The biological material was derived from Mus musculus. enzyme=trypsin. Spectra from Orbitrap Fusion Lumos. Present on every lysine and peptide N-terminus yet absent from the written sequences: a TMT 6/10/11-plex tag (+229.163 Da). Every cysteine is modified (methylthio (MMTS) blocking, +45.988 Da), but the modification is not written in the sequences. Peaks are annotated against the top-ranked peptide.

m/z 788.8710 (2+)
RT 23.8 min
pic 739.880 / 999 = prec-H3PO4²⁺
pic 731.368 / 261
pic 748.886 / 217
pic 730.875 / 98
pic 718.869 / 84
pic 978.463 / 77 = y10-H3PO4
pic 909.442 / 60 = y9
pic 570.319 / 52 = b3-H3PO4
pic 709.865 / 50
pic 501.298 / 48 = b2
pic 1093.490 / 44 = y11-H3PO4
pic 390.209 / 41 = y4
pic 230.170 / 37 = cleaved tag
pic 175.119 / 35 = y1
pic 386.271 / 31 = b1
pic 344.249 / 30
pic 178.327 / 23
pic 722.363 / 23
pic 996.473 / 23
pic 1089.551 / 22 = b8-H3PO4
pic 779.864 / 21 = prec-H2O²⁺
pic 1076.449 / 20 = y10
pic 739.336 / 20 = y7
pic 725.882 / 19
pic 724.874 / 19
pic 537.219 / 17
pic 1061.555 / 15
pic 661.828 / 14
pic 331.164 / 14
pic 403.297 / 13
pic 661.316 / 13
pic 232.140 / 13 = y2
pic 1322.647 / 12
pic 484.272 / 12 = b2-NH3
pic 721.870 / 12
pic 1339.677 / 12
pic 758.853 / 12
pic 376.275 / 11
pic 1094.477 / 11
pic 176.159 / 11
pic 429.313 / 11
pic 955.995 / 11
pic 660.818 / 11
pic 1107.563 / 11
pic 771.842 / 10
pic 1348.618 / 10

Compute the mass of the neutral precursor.
Evaluating 2 × (m/z − 1.00728) gives 1575.727 Da.

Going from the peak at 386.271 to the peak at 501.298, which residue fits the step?
The difference is 115.027, which corresponds to aspartate (D), residue mass 115.027.

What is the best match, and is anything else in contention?
RDS[Phospho]GLGYEASGR
Est. probability: 99%

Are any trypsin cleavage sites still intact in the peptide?
Total missed: 1 (after R1).

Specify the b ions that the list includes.
b1 and b2.